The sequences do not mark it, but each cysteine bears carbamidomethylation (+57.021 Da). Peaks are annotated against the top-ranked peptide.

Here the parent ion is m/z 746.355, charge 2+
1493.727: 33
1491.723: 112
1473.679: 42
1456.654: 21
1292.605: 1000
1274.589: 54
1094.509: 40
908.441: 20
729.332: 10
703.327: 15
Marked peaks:
mz,ion
908.441,y8
1094.509,y10
1292.605,y12
1274.589,y12-H2O
Peptide call: AQPTGEFEEASTPK (0.60); or something else (0.40)
Precursor neutral mass: 1490.695 Da

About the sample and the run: Source organism: Phytophthora nicotianae. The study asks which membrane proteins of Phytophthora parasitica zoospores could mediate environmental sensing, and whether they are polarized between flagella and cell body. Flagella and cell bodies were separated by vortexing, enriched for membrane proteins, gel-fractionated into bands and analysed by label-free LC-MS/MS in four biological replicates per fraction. Conditions of this sample: material: zoospore flagella membrane fraction; time: zoospore stage; medium: V8 liquid medium, then 2% water agar for 7 days, zoospores released in water; extract: membrane-enriched (Mem-PER), SDS-PAGE gel band in-gel tryptic digest. Proteolysis was carried out with trypsin. Source instrument: timsTOF Pro.